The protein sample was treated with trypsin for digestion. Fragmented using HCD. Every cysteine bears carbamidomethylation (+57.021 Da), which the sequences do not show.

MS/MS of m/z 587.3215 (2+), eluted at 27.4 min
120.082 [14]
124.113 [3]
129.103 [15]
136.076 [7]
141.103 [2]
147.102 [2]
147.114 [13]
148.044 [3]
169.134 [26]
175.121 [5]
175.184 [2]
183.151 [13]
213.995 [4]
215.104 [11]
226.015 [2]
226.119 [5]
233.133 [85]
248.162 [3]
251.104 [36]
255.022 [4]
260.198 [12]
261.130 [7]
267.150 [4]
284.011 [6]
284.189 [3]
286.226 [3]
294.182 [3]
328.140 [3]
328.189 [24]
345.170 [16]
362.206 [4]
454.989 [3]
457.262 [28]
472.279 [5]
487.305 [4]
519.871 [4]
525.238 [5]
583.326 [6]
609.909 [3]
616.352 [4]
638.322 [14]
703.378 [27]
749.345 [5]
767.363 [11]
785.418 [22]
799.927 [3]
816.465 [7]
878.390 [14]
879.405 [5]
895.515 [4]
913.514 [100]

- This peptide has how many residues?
  10 residues in total.

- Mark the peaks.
  y1-18 129.103; y1 147.114; a2 233.133; b2 261.130; b3-64 294.182; y8^2 457.262; y4 487.305; internal-PLSER 583.326; y5 616.352; y6 703.378; y7 816.465; y8-18 895.515; y8 913.514

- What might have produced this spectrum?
  M[Oxidation]LPLSERPSK, 99%

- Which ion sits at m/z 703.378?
  m/z 703.378 represents y6, namely the last 6 residues (SERPSK), charge 1+.